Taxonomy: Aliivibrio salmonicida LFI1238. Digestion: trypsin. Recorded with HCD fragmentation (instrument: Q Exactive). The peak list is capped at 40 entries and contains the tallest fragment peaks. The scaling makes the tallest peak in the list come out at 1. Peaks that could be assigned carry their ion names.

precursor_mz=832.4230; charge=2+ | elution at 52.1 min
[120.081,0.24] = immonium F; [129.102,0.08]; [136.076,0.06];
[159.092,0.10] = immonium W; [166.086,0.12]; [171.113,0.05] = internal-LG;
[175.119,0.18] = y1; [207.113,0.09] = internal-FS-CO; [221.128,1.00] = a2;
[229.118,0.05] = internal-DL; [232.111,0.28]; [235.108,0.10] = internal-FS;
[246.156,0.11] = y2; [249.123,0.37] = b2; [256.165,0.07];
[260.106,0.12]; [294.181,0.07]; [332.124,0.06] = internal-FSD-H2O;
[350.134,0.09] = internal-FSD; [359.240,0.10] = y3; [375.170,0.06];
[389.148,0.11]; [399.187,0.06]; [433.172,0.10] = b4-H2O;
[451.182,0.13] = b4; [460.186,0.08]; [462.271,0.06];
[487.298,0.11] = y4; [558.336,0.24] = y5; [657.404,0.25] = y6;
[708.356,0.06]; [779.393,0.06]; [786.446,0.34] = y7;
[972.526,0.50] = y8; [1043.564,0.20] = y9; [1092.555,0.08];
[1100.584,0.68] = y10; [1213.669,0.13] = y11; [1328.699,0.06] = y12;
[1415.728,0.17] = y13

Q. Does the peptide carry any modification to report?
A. No, none to report.

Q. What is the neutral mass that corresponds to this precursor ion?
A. 1662.831 Da; that is (m/z − 1.00728) times 2.

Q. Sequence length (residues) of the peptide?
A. It contains 15 residues.

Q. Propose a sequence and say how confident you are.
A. TFSDLGAWEVAQLAR (99%)

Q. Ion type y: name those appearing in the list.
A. y1, y2, y3, y4, y5, y6, y7, y8, y9, y10, y11, y12 and y13.